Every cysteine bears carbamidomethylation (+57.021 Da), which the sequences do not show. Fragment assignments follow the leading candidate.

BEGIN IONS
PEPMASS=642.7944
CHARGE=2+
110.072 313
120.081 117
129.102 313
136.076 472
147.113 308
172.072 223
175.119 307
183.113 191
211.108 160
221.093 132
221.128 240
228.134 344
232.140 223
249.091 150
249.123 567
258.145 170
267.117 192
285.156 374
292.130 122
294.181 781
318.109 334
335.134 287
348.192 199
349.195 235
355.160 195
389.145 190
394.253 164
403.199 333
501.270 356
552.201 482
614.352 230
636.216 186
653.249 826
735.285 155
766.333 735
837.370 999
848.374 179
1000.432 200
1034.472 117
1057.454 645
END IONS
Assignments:
mz,ion
175.119,y1 +R
552.201,y4 +GCC
653.249,y5 +T
766.333,y6 +L
837.370,y7 +A
1000.432,y8 +Y
1057.454,y9 +G
228.134,b2 +IN
285.156,b3 +G
636.216,y5-NH3
211.108,b2-NH3
172.072,internal NG
221.093,internal GY
292.130,internal GYA
335.134,internal NGY
348.192,internal YAL
136.076,Y immonium
Assignment: INGYALTGCCR
Estimated probability: 99%
PTMs: only the fixed ones; Chemical formula: C52H85N17O17S2; Theoretical neutral mass: 1283.5751 Da; Matched intensity: 53%; Backbone bonds with an ion: 7 of 10; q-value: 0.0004; Neutral mass: 1283.574 Da

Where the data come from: Species in the dataset: Spodoptera frugiperda and Trichoplusia ni. Digestion protease: trypsin. Fragment m/z values are singly charged equivalents where a charge could be assigned, and as recorded otherwise.